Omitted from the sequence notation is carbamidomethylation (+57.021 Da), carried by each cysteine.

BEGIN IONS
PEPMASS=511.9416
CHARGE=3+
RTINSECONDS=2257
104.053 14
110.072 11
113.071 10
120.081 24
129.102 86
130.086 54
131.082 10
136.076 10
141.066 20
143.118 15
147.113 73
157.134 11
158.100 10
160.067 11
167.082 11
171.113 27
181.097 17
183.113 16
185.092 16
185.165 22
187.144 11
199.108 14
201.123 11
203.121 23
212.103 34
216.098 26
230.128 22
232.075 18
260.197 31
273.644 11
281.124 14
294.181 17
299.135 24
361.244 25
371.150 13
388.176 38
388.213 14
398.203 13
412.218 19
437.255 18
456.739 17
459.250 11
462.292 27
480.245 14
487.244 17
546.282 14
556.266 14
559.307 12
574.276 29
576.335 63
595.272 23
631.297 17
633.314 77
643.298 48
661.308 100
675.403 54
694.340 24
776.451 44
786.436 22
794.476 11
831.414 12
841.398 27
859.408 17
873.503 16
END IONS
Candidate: ACRVSSPTVNTTLK
Probability correct: 0.99
PTMs: only the fixed ones | Molecular formula: C63H112N20O22S | Species: Mus musculus
Fragment annotation: {"661.308": "b_6", "129.102": "y_1-H2O", "633.314": "a_6", "147.113": "y_1", "576.335": "y_5", "130.086": "y_1-NH3", "675.403": "y_6", "643.298": "b_6-H2O", "776.451": "y_7", "388.176": "b_3", "260.197": "y_2", "574.276": "b_5", "841.398": "b_8-H2O", "171.113": "internal PT-CO", "462.292": "y_4", "216.098": "internal NT", "361.244": "y_3", "412.218": "internal PTVN", "232.075": "b_2", "437.255": "y_8++", "859.408": "b_8", "487.244": "b_4", "181.097": "internal PT-H2O", "183.113": "internal TV-H2O", "873.503": "y_8", "185.092": "internal SP", "556.266": "b_5-H2O", "199.108": "internal PT", "546.282": "a_5", "371.150": "b_3-NH3", "831.414": "a_8", "559.307": "y_5-NH3", "167.082": "internal SP-H2O", "201.123": "internal TV", "459.250": "a_4"}

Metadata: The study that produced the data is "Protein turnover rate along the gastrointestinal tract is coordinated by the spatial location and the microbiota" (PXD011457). Origin (species): Mus musculus. Experimental condition: fraction: SAX fraction pH 11. The digest was prepared with trypsin. Fragment ions were generated by HCD.